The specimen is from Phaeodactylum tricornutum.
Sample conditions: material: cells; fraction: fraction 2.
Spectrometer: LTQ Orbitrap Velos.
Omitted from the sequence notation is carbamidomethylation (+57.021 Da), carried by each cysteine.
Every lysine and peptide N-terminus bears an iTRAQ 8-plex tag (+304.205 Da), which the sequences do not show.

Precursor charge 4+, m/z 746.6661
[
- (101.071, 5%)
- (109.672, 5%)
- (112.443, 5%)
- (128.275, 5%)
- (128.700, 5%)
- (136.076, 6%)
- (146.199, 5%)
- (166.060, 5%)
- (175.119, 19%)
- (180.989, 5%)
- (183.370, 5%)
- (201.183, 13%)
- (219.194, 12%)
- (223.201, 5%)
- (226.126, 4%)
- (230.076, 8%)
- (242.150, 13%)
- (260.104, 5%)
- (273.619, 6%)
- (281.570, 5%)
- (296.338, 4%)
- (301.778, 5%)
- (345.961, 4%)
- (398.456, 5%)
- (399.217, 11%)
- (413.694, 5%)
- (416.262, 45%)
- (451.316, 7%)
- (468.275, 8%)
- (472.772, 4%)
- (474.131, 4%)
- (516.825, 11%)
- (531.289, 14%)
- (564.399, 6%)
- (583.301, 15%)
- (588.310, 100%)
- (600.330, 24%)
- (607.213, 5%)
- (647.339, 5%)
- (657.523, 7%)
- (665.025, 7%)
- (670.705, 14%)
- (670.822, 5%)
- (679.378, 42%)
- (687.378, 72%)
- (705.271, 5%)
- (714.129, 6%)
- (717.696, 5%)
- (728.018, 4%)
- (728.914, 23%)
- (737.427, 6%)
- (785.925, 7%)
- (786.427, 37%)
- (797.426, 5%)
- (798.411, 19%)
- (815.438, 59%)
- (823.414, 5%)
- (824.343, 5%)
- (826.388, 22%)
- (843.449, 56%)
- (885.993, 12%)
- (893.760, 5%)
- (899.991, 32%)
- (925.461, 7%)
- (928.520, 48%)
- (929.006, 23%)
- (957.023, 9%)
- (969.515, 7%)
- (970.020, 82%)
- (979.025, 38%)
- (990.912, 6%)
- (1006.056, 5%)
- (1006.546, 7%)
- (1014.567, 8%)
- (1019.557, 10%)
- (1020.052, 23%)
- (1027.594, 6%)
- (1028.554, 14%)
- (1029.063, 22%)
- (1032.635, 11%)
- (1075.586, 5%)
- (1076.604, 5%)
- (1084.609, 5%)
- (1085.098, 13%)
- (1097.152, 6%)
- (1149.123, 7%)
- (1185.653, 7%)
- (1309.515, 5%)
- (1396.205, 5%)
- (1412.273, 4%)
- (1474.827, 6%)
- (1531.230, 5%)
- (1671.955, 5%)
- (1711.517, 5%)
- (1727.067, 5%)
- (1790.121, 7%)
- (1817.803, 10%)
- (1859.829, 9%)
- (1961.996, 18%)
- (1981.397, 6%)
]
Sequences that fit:
* YDQDVKVDNIGTVLQVGDGIAR | firm
Modified residues: only the fixed ones
Formula: C116[13C]14H215N35[15N]2O42
Monoisotopic mass: 2982.6236 Da
Matched peaks: 588.310 is y6 | 970.020 is b12-H2O²⁺ | 687.378 is y7 | 815.438 is y8 | 843.449 is b9²⁺ | 928.520 is y9 | 416.262 is y4 | 679.378 is b6²⁺ | 979.025 is b12²⁺ | 786.427 is b8²⁺ | 899.991 is b10²⁺ | 728.914 is b7²⁺ | 1020.052 is b13-NH3²⁺ | 826.388 is b4 | 1029.063 is b13²⁺ isotope | 798.411 is y8-NH3 | 175.119 is y1 | 583.301 is b2 | 1028.554 is b13²⁺ | 531.289 is y5 | 242.150 is int LQ | 1085.098 is b14²⁺ | 399.217 is y8-H2O²⁺ | 1019.557 is b13-H2O²⁺ | 230.076 is int DN | 468.275 is b1 | 1185.653 is y12 | 1149.123 is b15²⁺ | 925.461 is b5 | 136.076 is imm. Y | 1027.594 is y10 | 101.071 is imm. Q | 797.426 is y8-H2O